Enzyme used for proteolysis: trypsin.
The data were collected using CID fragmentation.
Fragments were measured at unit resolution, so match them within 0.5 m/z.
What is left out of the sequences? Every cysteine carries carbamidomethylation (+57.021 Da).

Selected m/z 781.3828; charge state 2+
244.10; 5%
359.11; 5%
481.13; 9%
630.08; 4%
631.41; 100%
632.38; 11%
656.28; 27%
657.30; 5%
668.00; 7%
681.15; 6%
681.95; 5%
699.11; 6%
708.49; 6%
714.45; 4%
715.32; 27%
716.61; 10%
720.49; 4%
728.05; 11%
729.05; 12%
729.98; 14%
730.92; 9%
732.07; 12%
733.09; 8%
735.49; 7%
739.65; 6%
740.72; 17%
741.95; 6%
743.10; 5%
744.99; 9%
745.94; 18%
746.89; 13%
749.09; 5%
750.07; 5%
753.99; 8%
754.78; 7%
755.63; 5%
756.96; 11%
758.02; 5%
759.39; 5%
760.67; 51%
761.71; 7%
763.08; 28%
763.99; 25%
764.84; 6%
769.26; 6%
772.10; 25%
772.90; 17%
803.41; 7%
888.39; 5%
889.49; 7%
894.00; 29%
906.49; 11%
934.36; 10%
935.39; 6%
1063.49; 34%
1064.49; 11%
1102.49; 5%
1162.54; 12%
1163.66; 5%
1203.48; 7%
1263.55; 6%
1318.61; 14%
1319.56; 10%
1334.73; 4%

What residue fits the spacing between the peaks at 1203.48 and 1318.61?
Delta = 115.13; match: aspartate (D) (residue mass 115.03).

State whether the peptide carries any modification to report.
Affirmative: oxidation on M8.

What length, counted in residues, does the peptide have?
14 residues long.

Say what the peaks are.
mz,ion
1063.49,y9
656.28,y6
1318.61,b12
1162.54,y10
1064.49,y9 13C
906.49,b8
934.36,y8
1319.56,b12 13C
481.13,b5-H2O
668.00,y12²⁺
1203.48,b11
889.49,b8-NH3
803.41,y7
1263.55,y11
935.39,y8 13C
657.30,y6 13C
1102.49,b10
1163.66,y10 13C
359.11,y3
244.10,y2
759.39,b7
888.39,b8-H2O
1334.73,y12

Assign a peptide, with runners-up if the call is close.
  LNATVEMM[Oxidation]PVTDPK	probable, 95%
  LNATVEM[Oxidation]MPVTDPK	unlikely, 5%
The site of the modification is ambiguous.

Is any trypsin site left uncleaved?
The peptide contains none.

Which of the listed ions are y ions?
y2, y3, y6, y7, y8, y9, y10, y11 and y12.